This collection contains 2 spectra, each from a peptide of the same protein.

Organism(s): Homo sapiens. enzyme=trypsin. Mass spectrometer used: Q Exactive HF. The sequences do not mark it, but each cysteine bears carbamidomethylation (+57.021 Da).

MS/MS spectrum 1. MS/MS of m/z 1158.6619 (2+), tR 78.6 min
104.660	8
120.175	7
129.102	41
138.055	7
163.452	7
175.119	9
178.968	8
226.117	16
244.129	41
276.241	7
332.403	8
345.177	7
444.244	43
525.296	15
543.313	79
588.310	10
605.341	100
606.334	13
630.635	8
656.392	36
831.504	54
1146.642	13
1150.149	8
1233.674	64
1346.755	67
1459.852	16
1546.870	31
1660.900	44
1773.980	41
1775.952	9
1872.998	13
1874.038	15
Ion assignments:
| m/z | ion |
|---|---|
| 605.341 | y5 |
| 543.313 | b5 |
| 1346.755 | y12 |
| 1233.674 | y11 |
| 831.504 | y7 |
| 1660.900 | y15 |
| 444.244 | b4 |
| 244.129 | DK internal |
| 1773.980 | y16 |
| 656.392 | b6 |
| 1546.870 | y14 |
| 1459.852 | y13 |
| 525.296 | b5-H2O |
| 1146.642 | y10 |
| 588.310 | y5-NH3 |
| 175.119 | y1 |
| 1150.149 | prec-NH3++ |
| 345.177 | TDK internal |
Sequences that fit:
  VTDKVLNSIISSLDLLPYGLR: 0.99

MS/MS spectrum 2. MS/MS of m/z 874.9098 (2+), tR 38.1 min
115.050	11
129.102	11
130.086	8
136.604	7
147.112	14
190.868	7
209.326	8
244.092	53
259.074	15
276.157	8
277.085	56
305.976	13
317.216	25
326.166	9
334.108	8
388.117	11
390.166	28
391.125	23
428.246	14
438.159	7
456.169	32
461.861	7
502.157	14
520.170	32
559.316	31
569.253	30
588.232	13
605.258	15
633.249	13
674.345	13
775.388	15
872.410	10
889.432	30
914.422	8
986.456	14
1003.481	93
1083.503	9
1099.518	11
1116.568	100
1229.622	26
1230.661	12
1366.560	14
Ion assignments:
| m/z | ion |
|---|---|
| 1116.568 | y10 |
| 1003.481 | y9 |
| 277.085 | EM(+15.99) internal |
| 244.092 | b3 |
| 456.169 | b5-CH4SO |
| 520.170 | b5 |
| 559.316 | y5 |
| 889.432 | y8 |
| 569.253 | b6-CH4SO |
| 390.166 | M(+15.99)EI internal |
| 317.216 | y3 |
| 391.125 | b4 |
| 259.074 | EM(+15.99)-H2O internal |
| 775.388 | y7 |
| 605.258 | a6 |
| 428.246 | y4-NH3 |
| 147.112 | y1 |
| 502.157 | b5-H2O |
| 986.456 | y9-NH3 |
| 674.345 | y6 |
| 633.249 | b6 |
| 129.102 | y1-H2O |
| 1099.518 | y10-NH3 |
| 115.050 | b2 |
| 872.410 | y8-NH3 |
| 334.108 | GEM(+15.99) internal |
| 130.086 | y1-NH3 |
Sequences that fit:
  GGEM(+15.99)EILNNTDNQGIK: 0.99

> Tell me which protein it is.
Ras GTPase-activating-like protein IQGAP2 (IQGAP2, Q13576).